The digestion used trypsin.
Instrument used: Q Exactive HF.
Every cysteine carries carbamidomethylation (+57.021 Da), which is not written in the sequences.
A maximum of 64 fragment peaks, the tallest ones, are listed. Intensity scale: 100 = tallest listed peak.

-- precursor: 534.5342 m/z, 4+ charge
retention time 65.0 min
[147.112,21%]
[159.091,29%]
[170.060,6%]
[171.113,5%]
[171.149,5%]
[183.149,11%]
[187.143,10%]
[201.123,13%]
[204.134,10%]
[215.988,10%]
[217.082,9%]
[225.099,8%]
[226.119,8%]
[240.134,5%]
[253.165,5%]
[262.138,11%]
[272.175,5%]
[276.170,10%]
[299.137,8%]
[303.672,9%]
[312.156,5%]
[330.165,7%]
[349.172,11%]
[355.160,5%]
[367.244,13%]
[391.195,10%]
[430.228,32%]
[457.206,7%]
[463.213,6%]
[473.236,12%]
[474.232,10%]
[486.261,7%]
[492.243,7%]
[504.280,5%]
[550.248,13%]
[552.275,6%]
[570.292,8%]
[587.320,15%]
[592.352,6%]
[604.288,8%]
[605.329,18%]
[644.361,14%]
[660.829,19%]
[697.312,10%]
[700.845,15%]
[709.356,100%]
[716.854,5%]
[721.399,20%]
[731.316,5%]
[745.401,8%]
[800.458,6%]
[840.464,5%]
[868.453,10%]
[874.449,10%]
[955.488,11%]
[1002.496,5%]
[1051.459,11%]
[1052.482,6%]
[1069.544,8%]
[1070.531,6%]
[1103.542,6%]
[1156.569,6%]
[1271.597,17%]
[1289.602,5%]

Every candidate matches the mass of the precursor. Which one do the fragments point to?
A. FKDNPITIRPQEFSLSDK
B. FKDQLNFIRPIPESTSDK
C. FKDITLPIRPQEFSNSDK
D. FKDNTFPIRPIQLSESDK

Answer: C
Match counts for b and y ions: 5 for A, 5 for B, 15 for C and 5 for D.

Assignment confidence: 99%
Fragment assignments: 147.112 [y1] | 226.119 [internal-PQ] | 262.138 [y2] | 276.170 [b2] | 312.156 [internal-DIT-18] | 330.165 [internal-DIT] | 349.172 [y3] | 355.160 [internal-PQE] | 367.244 [internal-PIR] | 391.195 [b3] | 463.213 [y4] | 473.236 [y12^3+] | 504.280 [b4] | 550.248 [y5] | 587.320 [b5-18] | 592.352 [internal-PIRPQ] | 604.288 [y10^2+] | 605.329 [b5] | 660.829 [y11^2+] | 697.312 [y6] | 700.845 [y12-17^2+] | 709.356 [y12^2+] | 721.399 [internal-PIRPQE] | 1051.459 [y9]